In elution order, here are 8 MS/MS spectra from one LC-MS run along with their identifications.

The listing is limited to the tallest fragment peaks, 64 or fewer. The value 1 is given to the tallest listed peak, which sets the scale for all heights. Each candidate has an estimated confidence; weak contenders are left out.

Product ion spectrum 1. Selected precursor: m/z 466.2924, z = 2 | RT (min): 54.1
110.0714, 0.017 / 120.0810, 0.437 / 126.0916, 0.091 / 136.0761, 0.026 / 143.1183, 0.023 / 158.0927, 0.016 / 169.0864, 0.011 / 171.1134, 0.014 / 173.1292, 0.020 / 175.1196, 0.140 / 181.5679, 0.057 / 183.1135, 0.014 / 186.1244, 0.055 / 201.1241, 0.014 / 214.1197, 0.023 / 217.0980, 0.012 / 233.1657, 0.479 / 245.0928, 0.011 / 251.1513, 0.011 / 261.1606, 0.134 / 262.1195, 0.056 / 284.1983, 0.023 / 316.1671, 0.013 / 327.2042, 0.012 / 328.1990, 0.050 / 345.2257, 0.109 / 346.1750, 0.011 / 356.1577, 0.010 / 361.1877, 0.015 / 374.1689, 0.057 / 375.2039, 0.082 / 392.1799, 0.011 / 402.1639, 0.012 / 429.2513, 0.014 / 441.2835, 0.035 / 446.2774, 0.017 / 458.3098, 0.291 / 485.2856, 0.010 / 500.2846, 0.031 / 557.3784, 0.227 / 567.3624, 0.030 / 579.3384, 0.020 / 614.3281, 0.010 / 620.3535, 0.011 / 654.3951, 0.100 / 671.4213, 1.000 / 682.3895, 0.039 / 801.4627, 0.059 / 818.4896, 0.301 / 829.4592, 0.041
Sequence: LFNVLK[+42.0106]R
Chance of being right: 99%
Chemical formula: C44H74N12O10
Monoisotopic mass: 930.5651 Da
Share of listed intensity explained: 87%
Backbone bonds with an ion: 6 of 6
Source protein: U3 small nucleolar RNA-associated protein 13 (UTP13, Q05946)
Measured neutral mass: 930.570 Da
Marked peaks: 671.4213: y5, 233.1657: a2, 120.0810: imm(F), 818.4896: y6, 458.3098: y3, 557.3784: y4, 175.1196: y1, 261.1606: b2, 345.2257: y2, 654.3951: y5-NH3, 126.0916: imm(K(ac)-NH3), 375.2039: b3, 801.4627: y6-NH3, 262.1195: int(FN), 186.1244: int(NV-CO), 328.1990: y2-NH3, 441.2835: y3-NH3, 214.1197: int(NV), 284.1983: int(LK[+42.0106]), 143.1183: imm(K(ac)), 158.0927: y1-NH3, 361.1877: int(FNV), 327.2042: int(NVL)

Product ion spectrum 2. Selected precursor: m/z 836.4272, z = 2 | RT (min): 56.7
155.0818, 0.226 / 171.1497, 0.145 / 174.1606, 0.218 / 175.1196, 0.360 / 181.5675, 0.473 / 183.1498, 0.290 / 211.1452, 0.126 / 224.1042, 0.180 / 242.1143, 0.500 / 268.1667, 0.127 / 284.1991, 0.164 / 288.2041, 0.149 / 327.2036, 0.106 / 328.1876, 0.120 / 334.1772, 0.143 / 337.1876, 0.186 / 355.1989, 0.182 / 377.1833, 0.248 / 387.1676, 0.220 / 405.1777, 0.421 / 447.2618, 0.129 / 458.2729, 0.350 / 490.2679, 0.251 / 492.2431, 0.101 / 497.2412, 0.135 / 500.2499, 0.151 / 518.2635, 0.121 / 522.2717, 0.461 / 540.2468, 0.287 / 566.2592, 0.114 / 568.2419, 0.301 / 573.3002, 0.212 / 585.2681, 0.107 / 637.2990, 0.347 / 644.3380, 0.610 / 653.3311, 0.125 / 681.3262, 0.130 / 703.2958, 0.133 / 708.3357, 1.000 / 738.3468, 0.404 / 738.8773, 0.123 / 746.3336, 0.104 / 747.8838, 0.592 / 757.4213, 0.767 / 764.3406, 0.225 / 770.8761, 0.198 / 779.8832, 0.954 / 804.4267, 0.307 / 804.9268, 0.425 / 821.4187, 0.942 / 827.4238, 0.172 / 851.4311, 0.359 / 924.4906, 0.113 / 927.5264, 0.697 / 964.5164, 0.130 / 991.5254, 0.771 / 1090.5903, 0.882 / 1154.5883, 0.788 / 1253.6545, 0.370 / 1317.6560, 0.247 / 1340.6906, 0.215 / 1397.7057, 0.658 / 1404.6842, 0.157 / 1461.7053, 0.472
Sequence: LPGSYYK[+42.0106]IADSM[+15.9949]IR
Chance of being right: 99%
Chemical formula: C75H118N18O23S
Monoisotopic mass: 1670.8338 Da
Share of listed intensity explained: 87%
Backbone bonds with an ion: 12 of 13
Source protein: Trehalose synthase complex regulatory subunit TPS3 (TPS3, P38426)
Measured neutral mass: 1670.840 Da
Marked peaks: 708.3357: y6, 779.8832: y13^2+, 821.4187: y7, 1090.5903: y9-CH4SO, 1154.5883: y9, 991.5254: y8, 757.4213: y7-CH4SO, 927.5264: y8-CH4SO, 1397.7057: y12-CH4SO, 644.3380: y6-CH4SO, 747.8838: y13-CH4SO^2+, 242.1143: int(PGS), 1461.7053: y12, 522.2717: y4, 804.9268: precursor-CH4SO^2+ M+1, 405.1777: int(PGSY), 738.3468: int(PGSYYK[+42.0106]), 1253.6545: y10-CH4SO, 175.1196: y1, 851.4311: b7, 458.2729: y4-CH4SO, 637.2990: y5, 804.4267: precursor-CH4SO^2+, 568.2419: int(PGSYY), 183.1498: a2, 490.2679: a5, 1317.6560: y10, 155.0818: int(PG), 1340.6906: y11-CH4SO, 573.3002: y5-CH4SO, 770.8761: y13-H2O^2+, 337.1876: b4-H2O, 355.1989: b4, 224.1042: int(PGS-H2O), 827.4238: precursor-H2O^2+, 284.1991: int(K[+42.0106]I), 1404.6842: y11, 500.2499: b5-H2O, 288.2041: y2, 334.1772: int(YK[+42.0106]), 497.2412: int(YYK[+42.0106]), 681.3262: b6, 964.5164: b8, 447.2618: int(YK[+42.0106]I), 268.1667: b3, 211.1452: b2, 653.3311: a6, 518.2635: b5, 327.2036: a4

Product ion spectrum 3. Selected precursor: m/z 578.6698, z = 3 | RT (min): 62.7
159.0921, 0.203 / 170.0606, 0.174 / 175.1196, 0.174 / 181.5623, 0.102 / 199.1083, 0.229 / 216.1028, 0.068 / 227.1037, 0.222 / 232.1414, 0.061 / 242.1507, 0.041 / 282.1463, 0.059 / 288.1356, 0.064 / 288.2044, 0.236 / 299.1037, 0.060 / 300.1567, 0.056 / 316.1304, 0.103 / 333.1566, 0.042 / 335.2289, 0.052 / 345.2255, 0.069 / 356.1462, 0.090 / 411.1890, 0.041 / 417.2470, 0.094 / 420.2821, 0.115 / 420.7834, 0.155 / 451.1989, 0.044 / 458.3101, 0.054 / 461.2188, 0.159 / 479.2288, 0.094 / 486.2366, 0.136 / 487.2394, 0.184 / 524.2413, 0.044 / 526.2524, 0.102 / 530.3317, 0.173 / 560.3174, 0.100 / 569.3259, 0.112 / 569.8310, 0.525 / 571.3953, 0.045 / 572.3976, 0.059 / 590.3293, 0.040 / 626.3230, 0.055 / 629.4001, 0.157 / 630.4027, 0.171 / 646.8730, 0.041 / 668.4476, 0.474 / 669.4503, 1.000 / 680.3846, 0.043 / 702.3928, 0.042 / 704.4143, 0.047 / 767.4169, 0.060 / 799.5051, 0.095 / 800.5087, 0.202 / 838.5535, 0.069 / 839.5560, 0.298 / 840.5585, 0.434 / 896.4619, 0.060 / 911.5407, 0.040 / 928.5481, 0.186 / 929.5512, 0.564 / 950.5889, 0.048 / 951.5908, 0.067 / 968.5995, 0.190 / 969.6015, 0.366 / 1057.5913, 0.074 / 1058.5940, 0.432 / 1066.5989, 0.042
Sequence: LSIQLLK[+42.0106]ESPSHALR
Chance of being right: 90%
Chemical formula: C77H132N22O23
Monoisotopic mass: 1732.9836 Da
Share of listed intensity explained: 7%
Backbone bonds with an ion: 7 of 14
Source protein: Serine/threonine-protein kinase TOR1 (TOR1, P35169)
Measured neutral mass: 1732.988 Da
Marked peaks: 288.2044: y2, 175.1196: y1, 767.4169: y7, 896.4619: y8, 680.3846: y6, 702.3928: y12-NH3^2+, 646.8730: y11^2+, 590.3293: y10^2+

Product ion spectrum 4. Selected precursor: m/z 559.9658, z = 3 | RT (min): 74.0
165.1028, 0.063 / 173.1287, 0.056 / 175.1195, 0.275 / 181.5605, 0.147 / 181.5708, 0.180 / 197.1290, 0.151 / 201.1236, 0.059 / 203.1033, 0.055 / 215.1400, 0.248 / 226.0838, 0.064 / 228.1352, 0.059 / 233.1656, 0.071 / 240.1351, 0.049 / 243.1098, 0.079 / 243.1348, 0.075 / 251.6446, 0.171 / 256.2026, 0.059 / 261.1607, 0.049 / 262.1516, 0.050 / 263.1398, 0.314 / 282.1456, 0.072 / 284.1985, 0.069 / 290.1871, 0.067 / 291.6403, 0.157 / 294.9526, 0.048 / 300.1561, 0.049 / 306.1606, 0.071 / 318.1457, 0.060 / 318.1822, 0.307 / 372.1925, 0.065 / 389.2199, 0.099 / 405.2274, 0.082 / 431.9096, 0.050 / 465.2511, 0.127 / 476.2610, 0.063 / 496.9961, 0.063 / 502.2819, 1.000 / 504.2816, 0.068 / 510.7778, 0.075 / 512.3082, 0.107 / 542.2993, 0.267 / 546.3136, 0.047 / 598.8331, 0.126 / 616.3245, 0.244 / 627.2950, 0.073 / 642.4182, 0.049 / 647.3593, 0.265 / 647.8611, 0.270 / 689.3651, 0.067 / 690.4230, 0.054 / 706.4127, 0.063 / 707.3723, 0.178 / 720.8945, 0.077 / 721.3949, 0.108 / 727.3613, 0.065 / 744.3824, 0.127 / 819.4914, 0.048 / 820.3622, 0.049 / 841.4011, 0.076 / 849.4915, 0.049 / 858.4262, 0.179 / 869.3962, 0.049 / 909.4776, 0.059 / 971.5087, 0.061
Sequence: EIFK[+42.0106]FINQNPVMR
Chance of being right: 99%
Chemical formula: C77H120N20O20S
Monoisotopic mass: 1676.8708 Da
Share of listed intensity explained: 55%
Backbone bonds with an ion: 9 of 12
Source protein: SED5-binding protein 3 (SFB3, P38810)
Measured neutral mass: 1676.876 Da
Marked peaks: 502.2819: y4, 318.1822: int(FK[+42.0106]), 175.1195: y1, 542.2993: b4-H2O, 215.1400: a2, 616.3245: y5, 858.4262: y7, 707.3723: b5, 251.6446: y4^2+, 197.1290: int(PV), 465.2511: int(FK[+42.0106]F), 744.3824: y6, 405.2274: y3, 243.1098: int(NQ), 841.4011: y7-NH3, 243.1348: b2, 306.1606: y2, 233.1656: int(IF-CO), 689.3651: b5-H2O, 290.1871: int(FK[+42.0106]-CO), 727.3613: y6-NH3, 372.1925: b3-H2O, 971.5087: y8, 228.1352: int(IN), 300.1561: y5-NH3^2+, 261.1607: int(IF)

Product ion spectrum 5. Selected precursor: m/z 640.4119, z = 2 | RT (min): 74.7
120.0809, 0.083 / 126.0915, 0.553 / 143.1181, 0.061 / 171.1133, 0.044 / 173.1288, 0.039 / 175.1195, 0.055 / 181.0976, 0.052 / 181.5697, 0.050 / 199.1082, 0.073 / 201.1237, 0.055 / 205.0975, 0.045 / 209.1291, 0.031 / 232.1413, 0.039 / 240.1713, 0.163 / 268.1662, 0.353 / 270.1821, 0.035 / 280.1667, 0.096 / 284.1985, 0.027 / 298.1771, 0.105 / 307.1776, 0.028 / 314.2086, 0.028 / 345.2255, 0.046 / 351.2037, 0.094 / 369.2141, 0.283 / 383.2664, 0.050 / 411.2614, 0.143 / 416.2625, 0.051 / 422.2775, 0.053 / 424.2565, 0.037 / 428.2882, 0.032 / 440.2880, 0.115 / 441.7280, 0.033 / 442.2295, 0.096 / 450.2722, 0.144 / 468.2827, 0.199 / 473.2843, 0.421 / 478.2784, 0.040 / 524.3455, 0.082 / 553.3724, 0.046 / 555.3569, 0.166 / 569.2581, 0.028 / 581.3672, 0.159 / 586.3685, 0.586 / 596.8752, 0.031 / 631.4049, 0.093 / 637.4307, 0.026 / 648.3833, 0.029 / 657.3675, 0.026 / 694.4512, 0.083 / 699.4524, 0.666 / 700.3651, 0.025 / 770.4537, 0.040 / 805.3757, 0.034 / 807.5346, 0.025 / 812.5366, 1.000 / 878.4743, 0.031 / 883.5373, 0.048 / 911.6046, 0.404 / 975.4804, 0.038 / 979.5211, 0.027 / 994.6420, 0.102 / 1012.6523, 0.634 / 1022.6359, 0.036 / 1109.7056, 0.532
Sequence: K[+42.0106]PTVLIIGALGR
Chance of being right: 99%
Chemical formula: C59H106N16O15
Monoisotopic mass: 1278.8024 Da
Share of listed intensity explained: 89%
Backbone bonds with an ion: 11 of 11
Source protein: Saccharopine dehydrogenase [NAD(+), L-lysine-forming] (LYS1, P38998)
Measured neutral mass: 1278.809 Da
Marked peaks: 812.5366: y8, 699.4524: y7, 1012.6523: y10, 586.3685: y6, 126.0915: imm(K(ac)-NH3), 1109.7056: y11, 473.2843: y5, 911.6046: y9, 268.1662: b2, 369.2141: b3, 468.2827: b4, 555.3569: y11^2+, 240.1713: a2, 581.3672: b5, 450.2722: b4-H2O, 411.2614: int(PTVL), 440.2880: a4, 298.1771: int(PTV), 994.6420: y10-H2O, 280.1667: int(PTV-H2O), 351.2037: b3-H2O, 631.4049: precursor-H2O^2+, 694.4512: b6, 524.3455: int(PTVLI), 199.1082: int(PT), 143.1181: a1, 175.1195: y1, 201.1237: int(TV), 181.0976: int(PT-H2O), 416.2625: y4, 553.3724: a5, 345.2255: y3, 171.1133: int(IG), 173.1288: int(TV-CO), 232.1413: y2, 314.2086: int(TVL), 284.1985: int(IIG), 637.4307: int(PTVLII), 807.5346: b7

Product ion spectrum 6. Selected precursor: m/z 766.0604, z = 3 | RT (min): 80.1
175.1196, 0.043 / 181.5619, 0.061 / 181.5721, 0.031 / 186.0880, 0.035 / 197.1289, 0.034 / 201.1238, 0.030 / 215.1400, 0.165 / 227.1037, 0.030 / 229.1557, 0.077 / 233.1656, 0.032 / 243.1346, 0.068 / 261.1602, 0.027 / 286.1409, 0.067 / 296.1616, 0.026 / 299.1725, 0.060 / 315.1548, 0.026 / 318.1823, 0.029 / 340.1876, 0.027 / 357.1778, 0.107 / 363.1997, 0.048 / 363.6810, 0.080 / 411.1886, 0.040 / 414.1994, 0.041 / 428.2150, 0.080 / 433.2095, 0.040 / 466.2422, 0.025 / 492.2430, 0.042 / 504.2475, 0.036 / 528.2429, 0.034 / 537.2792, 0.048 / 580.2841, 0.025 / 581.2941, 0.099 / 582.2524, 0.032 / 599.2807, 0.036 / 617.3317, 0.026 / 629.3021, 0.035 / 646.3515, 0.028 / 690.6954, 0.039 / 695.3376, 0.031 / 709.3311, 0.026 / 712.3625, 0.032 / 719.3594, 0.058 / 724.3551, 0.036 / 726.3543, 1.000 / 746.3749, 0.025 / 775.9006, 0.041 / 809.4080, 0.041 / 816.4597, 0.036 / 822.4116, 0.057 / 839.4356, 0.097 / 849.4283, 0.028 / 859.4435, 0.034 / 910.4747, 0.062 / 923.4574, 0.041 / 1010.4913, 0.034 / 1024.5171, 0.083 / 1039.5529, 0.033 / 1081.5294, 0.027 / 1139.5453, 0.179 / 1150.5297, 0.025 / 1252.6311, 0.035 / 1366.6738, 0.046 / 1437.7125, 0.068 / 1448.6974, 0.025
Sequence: ELADK[+42.0106]FIANIDNAIPHESTR
Chance of being right: 99%
Chemical formula: C100H158N28O34
Monoisotopic mass: 2295.1495 Da
Share of listed intensity explained: 74%
Backbone bonds with an ion: 15 of 19
Source protein: Nuclear cap-binding protein complex subunit 1 (STO1, P34160)
Measured neutral mass: 2295.159 Da
Marked peaks: 726.3543: y6, 1139.5453: y10, 215.1400: a2, 357.1778: int(ADK[+42.0106]), 581.2941: b5-H2O, 839.4356: y7, 1024.5171: y9, 363.6810: y6^2+, 243.1346: b2, 1437.7125: y13, 286.1409: int(DK[+42.0106]), 910.4747: y8, 299.1725: int(IAN), 719.3594: y13^2+, 822.4116: y7-NH3, 363.1997: y3, 1366.6738: y12, 175.1196: y1, 492.2430: y4, 775.9006: y14^2+, 414.1994: int(ANID), 411.1886: b4-H2O, 433.2095: int(DK[+42.0106]F), 504.2475: y9-NH3^2+, 629.3021: y5, 1252.6311: y11, 186.0880: int(AN), 233.1656: int(FI-CO), 318.1823: int(K[+42.0106]F), 849.4283: y15^2+, 261.1602: int(FI), 315.1548: y5^2+, 709.3311: y6-NH3, 296.1616: b3-H2O, 746.3749: b6

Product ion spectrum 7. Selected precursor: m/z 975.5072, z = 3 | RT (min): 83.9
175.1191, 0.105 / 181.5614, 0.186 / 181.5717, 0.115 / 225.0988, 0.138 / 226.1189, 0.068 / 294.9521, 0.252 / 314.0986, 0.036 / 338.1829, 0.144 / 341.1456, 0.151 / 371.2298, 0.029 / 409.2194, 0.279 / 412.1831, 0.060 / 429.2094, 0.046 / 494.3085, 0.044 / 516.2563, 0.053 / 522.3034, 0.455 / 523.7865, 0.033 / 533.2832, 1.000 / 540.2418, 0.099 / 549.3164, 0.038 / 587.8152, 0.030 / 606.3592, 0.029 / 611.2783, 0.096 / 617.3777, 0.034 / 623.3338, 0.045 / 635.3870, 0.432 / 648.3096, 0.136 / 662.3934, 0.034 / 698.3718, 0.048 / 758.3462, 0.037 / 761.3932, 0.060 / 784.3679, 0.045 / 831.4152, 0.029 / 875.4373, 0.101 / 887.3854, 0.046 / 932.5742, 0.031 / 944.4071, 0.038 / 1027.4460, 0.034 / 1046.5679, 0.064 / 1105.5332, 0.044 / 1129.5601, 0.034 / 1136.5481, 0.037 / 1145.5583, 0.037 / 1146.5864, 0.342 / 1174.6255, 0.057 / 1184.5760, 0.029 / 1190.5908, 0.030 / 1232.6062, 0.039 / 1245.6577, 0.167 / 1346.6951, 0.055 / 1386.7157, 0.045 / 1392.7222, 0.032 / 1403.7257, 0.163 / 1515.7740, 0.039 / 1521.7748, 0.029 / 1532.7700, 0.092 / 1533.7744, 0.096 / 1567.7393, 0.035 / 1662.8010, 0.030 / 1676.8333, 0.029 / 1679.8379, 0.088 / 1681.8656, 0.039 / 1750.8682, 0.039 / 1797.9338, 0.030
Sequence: SHLAIIPQDAQAFEGTVK[+42.0106]TNLDPFNR
Chance of being right: 99%
Chemical formula: C130H202N36O41
Monoisotopic mass: 2923.4828 Da
Share of listed intensity explained: 78%
Backbone bonds with an ion: 18 of 25
Source protein: Bile pigment transporter 1 (BPT1, P14772)
Measured neutral mass: 2923.500 Da
Marked peaks: 533.2832: y4, 522.3034: b5, 635.3870: b6, 1146.5864: y9, 409.2194: b4, 1245.6577: b12, 1403.7257: y12, 341.1456: int(PQD), 338.1829: b3, 225.0988: b2, 648.3096: y5, 175.1191: y1, 875.4373: y7, 540.2418: int(PQDAQ), 1533.7744: y13 M+1, 611.2783: int(PQDAQA), 1532.7700: y13, 1679.8379: b16, 226.1189: int(PQ), 1046.5679: b10, 412.1831: int(PQDA), 761.3932: y6, 1174.6255: b11, 1346.6951: y11, 516.2563: y4-NH3, 623.3338: b12^2+, 494.3085: a5, 1750.8682: y15, 1145.5583: y20^2+, 1136.5481: y20-H2O^2+, 617.3777: b6-H2O, 1129.5601: y9-NH3, 523.7865: b10^2+, 1392.7222: b13, 1662.8010: b16-NH3, 587.8152: b11^2+, 831.4152: b16-H2O^2+, 1521.7748: b14, 371.2298: int(TVK[+42.0106])

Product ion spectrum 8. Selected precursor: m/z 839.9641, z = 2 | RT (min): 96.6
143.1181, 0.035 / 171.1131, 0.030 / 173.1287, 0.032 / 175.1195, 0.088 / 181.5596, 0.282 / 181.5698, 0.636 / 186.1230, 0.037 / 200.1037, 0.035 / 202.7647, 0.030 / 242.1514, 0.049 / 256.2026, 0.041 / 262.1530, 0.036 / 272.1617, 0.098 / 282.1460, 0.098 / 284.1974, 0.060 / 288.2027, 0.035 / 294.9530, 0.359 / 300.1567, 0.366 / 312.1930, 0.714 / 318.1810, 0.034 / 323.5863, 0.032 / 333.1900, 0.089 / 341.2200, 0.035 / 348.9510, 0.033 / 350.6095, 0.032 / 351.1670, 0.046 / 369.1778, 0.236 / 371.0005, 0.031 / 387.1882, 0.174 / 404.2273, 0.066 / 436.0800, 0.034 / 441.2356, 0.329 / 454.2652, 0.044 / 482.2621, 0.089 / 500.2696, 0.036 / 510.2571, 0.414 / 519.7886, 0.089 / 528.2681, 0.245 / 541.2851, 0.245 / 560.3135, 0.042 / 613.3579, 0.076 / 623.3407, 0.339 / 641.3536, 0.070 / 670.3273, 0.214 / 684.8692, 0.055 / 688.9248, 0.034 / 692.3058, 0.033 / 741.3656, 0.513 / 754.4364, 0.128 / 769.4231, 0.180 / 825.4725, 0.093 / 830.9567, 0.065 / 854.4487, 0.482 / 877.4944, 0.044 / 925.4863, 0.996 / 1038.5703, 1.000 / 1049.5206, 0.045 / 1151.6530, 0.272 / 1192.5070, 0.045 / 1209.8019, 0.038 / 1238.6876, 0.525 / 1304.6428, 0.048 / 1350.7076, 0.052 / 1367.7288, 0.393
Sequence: [+42.0106]-VK[+42.0106]ESIIALAEHAASR
Chance of being right: 99%
Chemical formula: C73H123N21O24
Monoisotopic mass: 1677.9050 Da
Share of listed intensity explained: 79%
Backbone bonds with an ion: 14 of 14
Source protein: 2-isopropylmalate synthase (LEU4, P06208)
Measured neutral mass: 1677.914 Da
Marked peaks: 1038.5703: y10, 925.4863: y9, 312.1930: b2, 1238.6876: y12, 741.3656: y7, 854.4487: y8, 510.2571: b4-H2O, 1367.7288: y13, 300.1567: int(K[+42.0106]E), 623.3407: b5-H2O, 441.2356: b3, 1151.6530: y11, 541.2851: y5, 528.2681: b4, 369.1778: int(K[+42.0106]ES-H2O), 670.3273: y6, 769.4231: y14^2+, 387.1882: int(K[+42.0106]ES), 754.4364: b6, 272.1617: int(K[+42.0106]E-CO), 282.1460: int(K[+42.0106]E-H2O), 825.4725: b7, 519.7886: y10^2+, 333.1900: y3, 175.1195: y1, 613.3579: a5, 641.3536: b5, 404.2273: y4, 830.9567: precursor-H2O^2+, 284.1974: a2, 1350.7076: y13-NH3, 262.1530: y2, 500.2696: a4, 143.1181: imm(K(ac))

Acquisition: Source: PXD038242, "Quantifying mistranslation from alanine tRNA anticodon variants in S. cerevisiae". Sample source (organism): Saccharomyces cerevisiae. Sample conditions: material: cells; medium: medium lacking leucine and uracil. Digestion was done with trypsin. Spectra from Orbitrap Eclipse, fragmentation method HCD.